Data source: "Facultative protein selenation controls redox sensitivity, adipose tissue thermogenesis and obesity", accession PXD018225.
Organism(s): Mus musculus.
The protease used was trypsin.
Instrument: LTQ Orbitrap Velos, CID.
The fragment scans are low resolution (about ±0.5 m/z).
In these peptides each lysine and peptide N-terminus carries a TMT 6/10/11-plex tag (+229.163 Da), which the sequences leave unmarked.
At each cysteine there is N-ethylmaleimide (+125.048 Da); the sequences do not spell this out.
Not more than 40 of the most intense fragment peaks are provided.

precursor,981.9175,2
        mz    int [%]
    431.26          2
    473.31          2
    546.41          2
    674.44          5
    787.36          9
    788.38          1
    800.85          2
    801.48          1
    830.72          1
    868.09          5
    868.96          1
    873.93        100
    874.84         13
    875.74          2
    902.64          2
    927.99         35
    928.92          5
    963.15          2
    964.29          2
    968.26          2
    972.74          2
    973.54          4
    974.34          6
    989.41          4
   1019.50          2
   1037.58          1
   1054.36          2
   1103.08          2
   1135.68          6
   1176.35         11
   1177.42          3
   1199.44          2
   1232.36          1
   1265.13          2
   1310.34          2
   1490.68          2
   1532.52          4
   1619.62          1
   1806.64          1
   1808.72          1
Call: NSPSGDSDCYMNYR (fairly high, 90%)
Mods: only the fixed ones
Share of listed intensity explained: 16%
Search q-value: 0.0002
Protein's organism: Mus musculus
Precursor neutral mass: 1961.820 Da
Order not fixed by the main ion series: N1-S2, P3-D6, S7-D8, C9-R14
Assignments: 1176.35 (y8) | 787.36 (b6) | 974.34 (y6) | 1532.52 (y12) | 989.41 (b8) | 1177.42 (y8 13C) | 1199.44 (b9-H2O) | 431.26 (b2) | 788.38 (b6 13C)